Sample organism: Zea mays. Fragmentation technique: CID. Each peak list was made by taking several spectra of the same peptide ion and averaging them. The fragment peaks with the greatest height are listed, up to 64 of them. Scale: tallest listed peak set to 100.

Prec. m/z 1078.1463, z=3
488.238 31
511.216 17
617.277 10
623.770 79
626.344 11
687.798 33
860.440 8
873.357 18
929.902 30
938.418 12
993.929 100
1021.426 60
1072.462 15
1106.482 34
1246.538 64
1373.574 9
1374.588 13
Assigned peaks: 488.24: y4 | 511.22: y8++ | 617.28: y5 | 623.77: y11++ | 626.34: b6 | 687.80: y12++ | 860.44: b8 | 873.36: b17++ | 929.90: b18++ | 993.93: b19++ | 1021.43: y8 | 1072.46: p-NH3+++ | 1106.48: b22++ | 1246.54: y11 | 1374.59: y12
First choice: LQAALEYAC[+57.0215]GHGADC[+57.0215]GAIQPGAPC[+57.0215]FEPDTR (strong, 90%)
PTMs: carbamidomethylation on C9, carbamidomethylation on C15 and carbamidomethylation on C24
Monoisotopic mass: 3231.4172 Da
Bond coverage: 8 of 29
Order not shown by the fragments: L1-E6, Y7-A8, C9-A17, P20-A22, P23-F25, P27-R30